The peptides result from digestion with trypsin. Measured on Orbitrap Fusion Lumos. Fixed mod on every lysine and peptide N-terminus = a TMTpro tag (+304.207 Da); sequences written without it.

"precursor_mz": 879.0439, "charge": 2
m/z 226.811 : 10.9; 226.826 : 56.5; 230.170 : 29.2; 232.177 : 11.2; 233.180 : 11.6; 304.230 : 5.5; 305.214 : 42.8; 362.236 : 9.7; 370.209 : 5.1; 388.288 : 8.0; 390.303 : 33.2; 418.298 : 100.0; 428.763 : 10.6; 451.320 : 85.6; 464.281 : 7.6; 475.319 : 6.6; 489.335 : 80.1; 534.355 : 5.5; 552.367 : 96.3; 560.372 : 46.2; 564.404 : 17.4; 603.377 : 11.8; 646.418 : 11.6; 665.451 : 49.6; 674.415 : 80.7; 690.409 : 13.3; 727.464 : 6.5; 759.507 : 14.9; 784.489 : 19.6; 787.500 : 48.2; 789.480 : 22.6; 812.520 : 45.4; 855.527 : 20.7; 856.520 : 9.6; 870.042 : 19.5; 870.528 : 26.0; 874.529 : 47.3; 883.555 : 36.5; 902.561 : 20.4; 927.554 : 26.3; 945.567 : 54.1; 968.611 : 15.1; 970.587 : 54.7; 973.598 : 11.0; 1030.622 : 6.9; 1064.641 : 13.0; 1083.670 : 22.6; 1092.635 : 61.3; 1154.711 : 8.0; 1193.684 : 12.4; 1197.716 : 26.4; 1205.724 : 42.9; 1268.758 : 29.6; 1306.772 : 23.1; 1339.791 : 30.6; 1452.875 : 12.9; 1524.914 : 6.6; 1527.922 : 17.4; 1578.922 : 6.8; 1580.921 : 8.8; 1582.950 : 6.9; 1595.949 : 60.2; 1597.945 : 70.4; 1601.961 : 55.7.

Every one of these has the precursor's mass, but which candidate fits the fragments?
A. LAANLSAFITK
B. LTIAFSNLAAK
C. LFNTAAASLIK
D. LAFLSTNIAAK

The answer is LAANLSAFITK, option A. The counts of b and y ions that match are 20 for A, 4 for B, 6 for C and 6 for D.

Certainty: very high, 99%
Peak identities: 451.320 y1 +K; 552.367 y2 +T; 665.451 y3 +I; 812.520 y4 +F; 883.555 y5 +A; 970.587 y6 +S; 1083.670 y7 +L; 1197.716 y8 +N; 1268.758 y9 +A; 1339.791 y10 +A; 418.298 b1 +L; 489.335 b2 +A; 560.372 b3 +A; 674.415 b4 +N; 787.500 b5 +L; 874.529 b6 +S; 945.567 b7 +A; 1092.635 b8 +F; 1205.724 b9 +I; 1306.772 b10 +T; 534.355 y2-H2O; 856.520 b6-H2O; 927.554 b7-H2O; 390.303 a1; 646.418 a4; 759.507 a5; 1064.641 a8; 870.042 precursor-H2O++; 870.528 precursor-NH3++; 370.209 int. AANL; 305.214 whole tag